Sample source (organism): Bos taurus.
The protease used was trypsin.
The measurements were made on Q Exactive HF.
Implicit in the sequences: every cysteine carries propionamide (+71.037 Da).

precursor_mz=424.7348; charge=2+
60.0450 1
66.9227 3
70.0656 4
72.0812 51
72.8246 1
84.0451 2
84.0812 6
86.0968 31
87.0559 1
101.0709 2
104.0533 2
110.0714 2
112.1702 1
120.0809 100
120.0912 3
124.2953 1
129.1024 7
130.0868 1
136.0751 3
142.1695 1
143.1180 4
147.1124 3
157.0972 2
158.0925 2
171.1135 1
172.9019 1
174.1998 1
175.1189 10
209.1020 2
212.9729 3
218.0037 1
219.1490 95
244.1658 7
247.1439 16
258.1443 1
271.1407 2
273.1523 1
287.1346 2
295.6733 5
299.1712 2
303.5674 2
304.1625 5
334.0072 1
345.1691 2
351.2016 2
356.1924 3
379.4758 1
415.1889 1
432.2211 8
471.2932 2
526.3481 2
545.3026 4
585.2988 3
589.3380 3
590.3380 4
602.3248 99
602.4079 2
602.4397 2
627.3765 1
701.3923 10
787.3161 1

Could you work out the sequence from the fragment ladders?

Taking the precursor at m/z 424.7348 with its charge of 2+, we get a neutral mass of 847.455 Da.

From a start of water plus a proton (19.018), the y ions read from the C-terminal end:
y1 175.1189: +156.1011 = R
y3 432.2211: +257.1022 = possibly A + W, or E + Q
y5 602.3248: +170.1037 = possibly A + V, or G + L/I
y6 701.3923: +99.0675 = V
Mass difference, last y ion to MH+: 147.07 = F

Stepping through the b ions from the N-terminus, beginning from a proton (1.007):
b2 247.1439: +246.1366 = possibly F + V
b3 304.1625: +57.0186 = G
b5 545.3026: +241.1401 = possibly L/I + Q
From the end of the b ladder to the whole peptide (MH+, less water): 285.15 = possibly E + R, or V + W

The complement of y 432.2211 lies 113.09 from b 304.1625: L/I
The complement of y 432.2211 lies 128.05 from b 545.3026: Q
The complement of y 175.1189 lies 129.05 from b 545.3026: E

Matched peptide: FVGLQER. Calculated mass: 847.455 Da. The steps do not tell L from I, so the letters chosen there are not shown by the ladders.

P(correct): 99%
Ion assignments: immonium V 72.0812; immonium E-H2O 84.0451; immonium L/I 86.0968; immonium Q 101.0709; immonium F 120.0809; internal-VG-CO 129.1024; internal-GL-CO 143.1180; internal-VG 157.0972; y1-NH3 158.0925; internal-GL 171.1135; y1 175.1189; a2 219.1490; b2 247.1439; y4^2 273.1523; y2-NH3 287.1346; internal-GLQ 299.1712; b3 304.1625; y6^2 351.2016; y3-NH3 415.1889; y3 432.2211; b5 545.3026; y5-NH3 585.2988; y5 602.3248; y6 701.3923